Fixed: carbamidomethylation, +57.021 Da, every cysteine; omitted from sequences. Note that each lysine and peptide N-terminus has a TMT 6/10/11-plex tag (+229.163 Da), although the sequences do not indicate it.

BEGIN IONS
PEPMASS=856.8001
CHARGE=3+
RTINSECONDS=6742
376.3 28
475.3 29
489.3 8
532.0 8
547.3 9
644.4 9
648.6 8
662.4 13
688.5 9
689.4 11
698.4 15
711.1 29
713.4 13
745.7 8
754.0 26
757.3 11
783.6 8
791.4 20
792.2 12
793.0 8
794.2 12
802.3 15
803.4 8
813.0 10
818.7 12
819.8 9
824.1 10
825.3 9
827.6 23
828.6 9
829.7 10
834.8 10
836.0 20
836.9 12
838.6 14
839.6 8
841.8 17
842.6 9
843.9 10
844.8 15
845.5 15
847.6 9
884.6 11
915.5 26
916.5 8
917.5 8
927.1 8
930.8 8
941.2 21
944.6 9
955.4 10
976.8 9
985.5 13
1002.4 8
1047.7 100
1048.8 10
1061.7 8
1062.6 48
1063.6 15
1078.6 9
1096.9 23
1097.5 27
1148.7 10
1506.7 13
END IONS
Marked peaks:
y1: 376.3
y2: 475.3
b10^2+: 648.6
y4: 688.5
b11-H2O^2+: 689.4
b11^2+ or a4: 698.4
b12^2+: 791.4
b14^2+ or y14-H2O^2+: 884.6
b15^2+: 941.2
b17^2+: 1047.7
b8-NH3: 1061.7
b8: 1078.6
b18^2+: 1097.5
ID: YMN(+0.98)SGPVVAM(+15.99)VWEGLNVVK
How sure: 0.65
Next best: other 0.35
Measured neutral mass: 2567.378 Da

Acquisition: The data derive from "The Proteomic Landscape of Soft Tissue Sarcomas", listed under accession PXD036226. This one is from Homo sapiens. Experimental condition: material: formalin-fixed paraffin-embedded tumour tissue; clinical group: soft tissue sarcoma; mixed: 10 sarcoma patient samples plus pooled reference; fraction: high-pH fraction 04. Proteins were cut into peptides with trypsin. Fragment spectra were generated by CID and measured on Orbitrap Fusion Lumos. Fragment masses are of low resolution, good to about 0.5 m/z.